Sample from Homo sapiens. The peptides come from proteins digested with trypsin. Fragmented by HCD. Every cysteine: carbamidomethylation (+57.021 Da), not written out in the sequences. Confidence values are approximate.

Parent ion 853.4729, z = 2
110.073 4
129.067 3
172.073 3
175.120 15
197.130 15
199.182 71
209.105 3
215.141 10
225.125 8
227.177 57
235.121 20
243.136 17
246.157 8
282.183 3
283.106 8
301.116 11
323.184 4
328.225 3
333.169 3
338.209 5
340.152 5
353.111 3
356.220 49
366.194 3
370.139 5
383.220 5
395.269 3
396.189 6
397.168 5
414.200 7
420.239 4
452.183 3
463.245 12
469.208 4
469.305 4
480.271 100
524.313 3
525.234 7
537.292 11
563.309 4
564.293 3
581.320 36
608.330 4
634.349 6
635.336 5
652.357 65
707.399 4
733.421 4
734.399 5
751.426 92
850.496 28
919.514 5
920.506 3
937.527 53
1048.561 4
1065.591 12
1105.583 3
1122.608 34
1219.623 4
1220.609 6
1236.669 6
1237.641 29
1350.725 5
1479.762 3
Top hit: IIEIN[Deamidated]GQSVVATPHAR [99%]
PTMs: deamidation on N5
Elemental formula: C74H124N22O24
Monoisotopic mass: 1704.9159 Da
Matched intensity: 88%
Protein match: Amyloid-beta A4 precursor protein-binding family A member 3 (APBA3, O96018)
Taxon: Homo sapiens
Order taken from the database: none
Ions assigned: imm H = 110.073, y1 = 175.120, a2 = 199.182, internal HA = 209.105, internal IE-CO = 215.141, internal IE-H2O = 225.125, b2 = 227.177, internal PH = 235.121, internal IE = 243.136, y2 = 246.157, internal N[Deamidated]GQ = 301.116, a3 = 328.225, b3-H2O = 338.209, b3 = 356.220, y3-NH3 = 366.194, y3 = 383.220, internal IN[Deamidated]GQ = 414.200, y4-NH3 = 463.245, b4 = 469.305, y4 = 480.271, y5-H2O = 563.309, y5-NH3 = 564.293, y5 = 581.320, y6-H2O = 634.349, y6-NH3 = 635.336, y6 = 652.357, y7-H2O = 733.421, y7-NH3 = 734.399, y7 = 751.426, y8 = 850.496, y9-H2O = 919.514, y9-NH3 = 920.506, y9 = 937.527, y10-NH3 = 1048.561, y10 = 1065.591, y11-NH3 = 1105.583, y11 = 1122.608, y12-H2O = 1219.623, y12-NH3 = 1220.609, y12 = 1237.641, y13 = 1350.725, y14 = 1479.762